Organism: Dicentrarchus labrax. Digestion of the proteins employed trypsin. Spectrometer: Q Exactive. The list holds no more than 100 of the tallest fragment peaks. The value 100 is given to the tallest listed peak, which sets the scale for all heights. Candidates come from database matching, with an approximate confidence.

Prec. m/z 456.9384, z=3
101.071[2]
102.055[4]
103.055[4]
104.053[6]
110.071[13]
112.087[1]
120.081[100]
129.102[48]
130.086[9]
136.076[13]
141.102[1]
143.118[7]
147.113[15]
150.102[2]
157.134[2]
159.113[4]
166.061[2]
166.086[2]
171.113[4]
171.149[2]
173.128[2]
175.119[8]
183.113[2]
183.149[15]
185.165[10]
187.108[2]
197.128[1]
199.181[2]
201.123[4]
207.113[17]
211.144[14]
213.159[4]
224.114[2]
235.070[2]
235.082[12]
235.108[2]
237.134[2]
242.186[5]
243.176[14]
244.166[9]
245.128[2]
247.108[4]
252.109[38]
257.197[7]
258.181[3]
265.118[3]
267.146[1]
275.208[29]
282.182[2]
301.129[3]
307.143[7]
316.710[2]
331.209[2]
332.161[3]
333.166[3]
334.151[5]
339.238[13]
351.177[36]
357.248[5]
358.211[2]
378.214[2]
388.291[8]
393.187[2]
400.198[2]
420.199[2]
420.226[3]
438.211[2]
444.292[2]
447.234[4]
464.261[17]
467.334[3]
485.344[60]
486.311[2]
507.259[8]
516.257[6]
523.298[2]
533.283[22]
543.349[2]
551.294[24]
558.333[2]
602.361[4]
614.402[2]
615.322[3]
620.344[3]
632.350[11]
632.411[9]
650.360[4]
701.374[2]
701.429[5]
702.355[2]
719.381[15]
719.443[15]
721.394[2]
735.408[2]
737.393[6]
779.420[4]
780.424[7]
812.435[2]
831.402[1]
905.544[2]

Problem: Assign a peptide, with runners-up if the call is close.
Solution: NHVLSVSFPIKK
Assignment confidence: high, 99%

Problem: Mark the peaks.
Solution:
120.081: Imm-F
485.344: y4
129.102: y1-18
252.109: b2
351.177: b3
275.208: y2
551.294: b5
533.283: b5-18
207.113: int SF-28
464.261: b4
183.149: int PI-28
719.443: y6
147.113: y1
719.381: b7-18
211.144: int PI
243.176: y4^2
110.071: Imm-H
339.238: int PIK
235.082: b2-17
632.350: b6-18
185.165: int VL-28
632.411: y5
130.086: y1-17
388.291: y3
257.197: y2-18
737.393: b7
242.186: int IK
334.151: b3-17
701.429: y6-18
213.159: int VL
159.113: int SV-28
650.360: b6
447.234: b4-17
201.123: int LS
258.181: y2-17
333.166: b3-18
332.161: int SFP
467.334: y4-18
235.108: int SF
358.211: int FPI
486.311: int FPIK
224.114: a2
237.134: int HV
187.108: int SV
245.128: int FP
316.710: y5^2
905.544: y8
523.298: a5
183.113: int LS-18
173.128: int LS-28
267.146: b5-18^2

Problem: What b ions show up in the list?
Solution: b2, b3, b4, b5, b6 and b7.